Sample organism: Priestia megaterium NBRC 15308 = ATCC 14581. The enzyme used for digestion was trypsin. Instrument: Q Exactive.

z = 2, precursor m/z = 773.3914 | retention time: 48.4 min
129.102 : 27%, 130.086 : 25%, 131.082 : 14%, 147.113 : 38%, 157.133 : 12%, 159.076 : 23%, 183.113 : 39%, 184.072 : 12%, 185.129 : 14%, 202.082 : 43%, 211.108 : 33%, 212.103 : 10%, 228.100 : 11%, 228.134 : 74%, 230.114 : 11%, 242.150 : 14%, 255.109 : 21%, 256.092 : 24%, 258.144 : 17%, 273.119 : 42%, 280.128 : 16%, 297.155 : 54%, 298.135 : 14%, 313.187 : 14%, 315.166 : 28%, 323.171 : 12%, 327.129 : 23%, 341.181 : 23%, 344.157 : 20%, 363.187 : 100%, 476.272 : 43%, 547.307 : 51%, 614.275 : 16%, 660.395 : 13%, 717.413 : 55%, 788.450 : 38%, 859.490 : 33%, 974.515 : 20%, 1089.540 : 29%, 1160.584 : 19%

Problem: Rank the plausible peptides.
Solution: INSAADDAAGLAISEK (99%)

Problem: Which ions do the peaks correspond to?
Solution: 129.10 -> y1-H2O, 130.09 -> y1-NH3, 131.08 -> int(SA-CO), 147.11 -> y1, 157.13 -> int(LA-CO), 159.08 -> int(SA), 184.07 -> int(NS-H2O), 185.13 -> int(LA), 202.08 -> int(NS), 211.11 -> b2-NH3, 212.10 -> int(SAA-H2O), 228.13 -> b2, 230.11 -> int(SAA), 242.15 -> int(AGL), 255.11 -> int(NSA-H2O), 258.14 -> y2-H2O, 273.12 -> int(NSA), 297.16 -> b3-H2O, 313.19 -> int(AAGL), 315.17 -> b3, 344.16 -> int(NSAA), 363.19 -> y3, 476.27 -> y4, 547.31 -> y5, 660.40 -> y6, 717.41 -> y7, 788.45 -> y8, 859.49 -> y9, 974.52 -> y10, 1089.54 -> y11, 1160.58 -> y12

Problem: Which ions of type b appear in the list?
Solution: b2 and b3.

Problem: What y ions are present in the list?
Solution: y1, y3, y4, y5, y6, y7, y8, y9, y10, y11 and y12.